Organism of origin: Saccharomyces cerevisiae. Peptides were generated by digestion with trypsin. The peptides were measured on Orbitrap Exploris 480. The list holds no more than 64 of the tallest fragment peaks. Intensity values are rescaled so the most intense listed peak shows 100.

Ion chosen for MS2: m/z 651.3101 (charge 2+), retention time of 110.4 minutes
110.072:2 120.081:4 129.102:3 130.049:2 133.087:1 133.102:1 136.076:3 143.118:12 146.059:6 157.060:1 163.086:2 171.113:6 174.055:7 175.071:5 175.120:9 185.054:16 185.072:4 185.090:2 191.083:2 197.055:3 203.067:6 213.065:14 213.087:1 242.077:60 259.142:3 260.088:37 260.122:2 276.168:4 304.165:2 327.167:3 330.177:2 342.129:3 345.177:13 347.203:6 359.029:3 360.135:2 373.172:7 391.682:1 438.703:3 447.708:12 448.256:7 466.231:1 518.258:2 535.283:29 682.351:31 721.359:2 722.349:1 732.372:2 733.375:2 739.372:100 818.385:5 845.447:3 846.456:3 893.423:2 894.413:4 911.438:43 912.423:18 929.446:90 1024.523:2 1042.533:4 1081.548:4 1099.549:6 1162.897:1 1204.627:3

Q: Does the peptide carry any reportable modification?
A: Yes, it is modified: oxidation to kynurenine on W5.

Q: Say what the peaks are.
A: y1 at 175.120, y2 at 276.168, y3 at 347.203, y5 at 535.283, y6 at 682.351, y7 at 739.372, y8 at 929.446, y9 at 1042.533, y10 at 1099.549, b2 at 203.067, b3 at 260.088, b4 at 373.172, y2-NH3 at 259.142, y3-NH3 at 330.177, y5-NH3 at 518.258, y7-H2O at 721.359, y7-NH3 at 722.349, y8-H2O at 911.438, y8-NH3 at 912.423, y9-H2O at 1024.523, y10-H2O at 1081.548, b2-H2O at 185.054, b3-H2O at 242.077, a2 at 175.071, a4 at 345.177, internal GL-CO at 143.118, internal GL at 171.113, internal STA at 260.122, internal LW[+3.9949] at 304.165, immonium F at 120.081

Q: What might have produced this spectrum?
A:
#1 DSGLW[+3.9949]GFSTATR - strong

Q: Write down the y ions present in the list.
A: y1, y2, y3, y5, y6, y7, y8, y9 and y10.

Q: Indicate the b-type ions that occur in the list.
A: b2, b3 and b4.

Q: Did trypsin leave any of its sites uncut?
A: Count: 0.